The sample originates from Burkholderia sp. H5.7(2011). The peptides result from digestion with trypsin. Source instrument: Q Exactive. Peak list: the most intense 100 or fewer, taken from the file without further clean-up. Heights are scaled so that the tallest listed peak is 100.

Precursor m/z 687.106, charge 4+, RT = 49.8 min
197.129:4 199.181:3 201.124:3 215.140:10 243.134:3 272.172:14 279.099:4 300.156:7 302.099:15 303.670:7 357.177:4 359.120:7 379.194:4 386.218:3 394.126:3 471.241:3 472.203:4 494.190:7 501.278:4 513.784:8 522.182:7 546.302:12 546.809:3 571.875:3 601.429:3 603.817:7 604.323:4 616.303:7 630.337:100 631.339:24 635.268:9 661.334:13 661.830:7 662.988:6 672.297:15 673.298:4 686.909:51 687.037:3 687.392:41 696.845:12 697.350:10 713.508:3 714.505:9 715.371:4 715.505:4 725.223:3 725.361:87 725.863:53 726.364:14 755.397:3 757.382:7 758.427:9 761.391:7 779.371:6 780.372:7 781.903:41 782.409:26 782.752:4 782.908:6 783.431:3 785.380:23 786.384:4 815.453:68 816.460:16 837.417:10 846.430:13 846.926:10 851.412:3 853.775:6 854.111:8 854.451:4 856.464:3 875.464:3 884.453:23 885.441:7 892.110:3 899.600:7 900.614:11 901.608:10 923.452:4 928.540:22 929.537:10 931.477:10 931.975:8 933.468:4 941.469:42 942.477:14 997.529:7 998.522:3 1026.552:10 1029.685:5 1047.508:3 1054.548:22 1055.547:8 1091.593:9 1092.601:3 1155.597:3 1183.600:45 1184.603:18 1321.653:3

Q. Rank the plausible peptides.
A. {"ADDVDRIVGLELGADDYLGKPFNPR": "99%"}

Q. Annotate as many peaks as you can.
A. 215.140 = int LE-CO | 243.134 = int LE | 272.172 = y2 | 279.099 = int DY | 300.156 = int GLE | 302.099 = b3 | 357.177 = int LGAD | 359.120 = int GADD | 386.218 = y3 | 394.126 = int DDY | 471.241 = b9++ | 546.302 = y9++ | 546.809 = y9++ iso1 | 603.817 = y10++ | 604.323 = y10++ iso1 | 630.337 = y5 | 631.339 = y5 iso1 | 661.334 = y11++ | 661.830 = y11++ iso1 | 672.297 = b6 | 673.298 = b6 iso1 | 696.845 = y12++ | 697.350 = y12++ iso1 | 725.361 = y13++ | 725.863 = y13++ iso1 | 726.364 = y13++ iso2 | 757.382 = a7 | 758.427 = y6 | 761.391 = b15-H2O++ | 781.903 = y14++ | 782.409 = y14++ iso1 | 782.908 = y14++ iso2 | 785.380 = b7 | 786.384 = b7 iso1 | 815.453 = y7 | 816.460 = y7 iso1 | 837.417 = y15-H2O++ | 846.430 = y15++ | 846.926 = y15++ iso1 | 853.775 = y23+++ | 854.111 = y23+++ iso1 | 854.451 = y23+++ iso2 | 884.453 = b8 | 892.110 = y24+++ | 923.452 = b9-H2O | 928.540 = y8 | 929.537 = y8 iso1 | 931.477 = y17++ | 931.975 = y17++ iso1 | 941.469 = b9 | 942.477 = b9 iso1 | 1026.552 = a10 | 1054.548 = b10 | 1055.547 = b10 iso1 | 1091.593 = y9 | 1092.601 = y9 iso1 | 1155.597 = a11 | 1183.600 = b11 | 1184.603 = b11 iso1 | 1321.653 = y11

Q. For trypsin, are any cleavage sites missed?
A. The missed-cleavage count is 1, with no cut after R6.

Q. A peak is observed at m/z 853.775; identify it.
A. The peak at m/z 853.775 is assigned to y23+++, which represents the last 23 residues (DVDRIVGLELGADDYLGKPFNPR), charge 3+.

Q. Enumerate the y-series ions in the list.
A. y2, y3, y5, y6, y7, y8, y9, y10, y11, y12, y13, y14, y15, y17, y23 and y24.